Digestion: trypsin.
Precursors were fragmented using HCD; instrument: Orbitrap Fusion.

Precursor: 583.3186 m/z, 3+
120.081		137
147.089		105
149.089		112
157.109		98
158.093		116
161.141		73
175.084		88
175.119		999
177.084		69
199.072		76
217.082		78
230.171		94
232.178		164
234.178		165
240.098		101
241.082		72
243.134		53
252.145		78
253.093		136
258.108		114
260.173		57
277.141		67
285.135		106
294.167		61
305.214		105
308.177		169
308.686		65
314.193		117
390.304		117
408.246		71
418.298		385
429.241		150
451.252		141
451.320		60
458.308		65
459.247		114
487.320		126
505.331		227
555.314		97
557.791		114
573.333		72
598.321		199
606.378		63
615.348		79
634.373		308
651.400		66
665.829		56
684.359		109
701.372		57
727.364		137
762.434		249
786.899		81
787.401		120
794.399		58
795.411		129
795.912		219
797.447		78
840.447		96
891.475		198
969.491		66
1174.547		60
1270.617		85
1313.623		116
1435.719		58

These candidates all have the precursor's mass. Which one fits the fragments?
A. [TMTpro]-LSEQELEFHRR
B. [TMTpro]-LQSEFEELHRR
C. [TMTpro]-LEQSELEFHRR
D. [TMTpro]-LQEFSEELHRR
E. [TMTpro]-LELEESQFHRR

[TMTpro]-LSEQELEFHRR (A). Ion types: b and y; matched: 11 for A, 4 for B, 8 for C, 3 for D and 5 for E.

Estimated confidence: 99%
Assignments:
y1: 175.119
b1: 418.298
b3: 634.373
b4: 762.434
b2: 505.331
y4-NH3: 598.321
b5: 891.475
y4^2: 308.177
y6^2: 429.241
y3-NH3: 451.252
y5-NH3: 727.364
imm F: 120.081
b2-H2O: 487.320
y2-NH3: 314.193
a1: 390.304
y1-NH3: 158.093
y10-NH3: 1313.623
y8^2: 557.791
internal EQ: 258.108
internal FH: 285.135
whole tag: 305.214
internal EQ-H2O: 240.098
y1-H2O: 157.109
y6-NH3: 840.447
y4: 615.348
internal SE: 217.082
internal SE-H2O: 199.072
y7-NH3: 969.491
a3: 606.378
internal HR: 294.167
y10^2: 665.829
internal EL: 243.134